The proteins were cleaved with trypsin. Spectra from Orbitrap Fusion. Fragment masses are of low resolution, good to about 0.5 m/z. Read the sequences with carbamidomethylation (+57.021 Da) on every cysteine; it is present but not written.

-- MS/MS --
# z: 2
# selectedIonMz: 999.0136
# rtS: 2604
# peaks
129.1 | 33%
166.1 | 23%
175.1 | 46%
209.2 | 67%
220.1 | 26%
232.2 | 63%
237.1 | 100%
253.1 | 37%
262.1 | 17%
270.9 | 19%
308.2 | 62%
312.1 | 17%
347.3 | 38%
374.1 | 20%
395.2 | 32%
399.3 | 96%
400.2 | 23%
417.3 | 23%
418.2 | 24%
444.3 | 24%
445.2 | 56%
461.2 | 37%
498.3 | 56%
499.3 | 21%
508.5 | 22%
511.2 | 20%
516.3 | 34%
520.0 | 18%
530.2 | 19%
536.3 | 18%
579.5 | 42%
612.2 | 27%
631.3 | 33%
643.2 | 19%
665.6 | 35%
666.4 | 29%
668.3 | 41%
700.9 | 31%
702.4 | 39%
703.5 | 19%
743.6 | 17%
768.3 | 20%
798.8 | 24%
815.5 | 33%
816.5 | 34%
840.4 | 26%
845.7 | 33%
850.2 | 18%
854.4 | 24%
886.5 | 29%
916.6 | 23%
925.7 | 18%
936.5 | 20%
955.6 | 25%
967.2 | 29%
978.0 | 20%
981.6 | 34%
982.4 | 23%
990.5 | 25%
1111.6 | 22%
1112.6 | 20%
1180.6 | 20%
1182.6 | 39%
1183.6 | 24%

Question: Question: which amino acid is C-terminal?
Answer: Lysine (K).

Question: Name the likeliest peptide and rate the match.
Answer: {"VHAHADAIASALGDAVVHDK": "confident, 99%"}

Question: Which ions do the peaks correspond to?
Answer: y2 at 262.1; y3 at 399.3; y4 at 498.3; y6 at 668.3; y8 at 840.4; y11 at 1111.6; y12 at 1182.6; y17 2+ at 845.7; b2 at 237.1; b3 at 308.2; b4 at 445.2; b5 at 516.3; b6 at 631.3; b7 at 702.4; b8 at 815.5; b9 at 886.5; b12 2+ at 579.5; b15 2+ at 700.9; y1-H2O at 129.1; y9-NH3 at 936.5; a2 at 209.2; a4 at 417.3; y3 isotope at 400.2; y4 isotope at 499.3; b7 isotope at 703.5; y12 isotope at 1183.6

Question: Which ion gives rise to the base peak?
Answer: m/z 237.1 = b2; the first 2 residues (VH), charge 1+.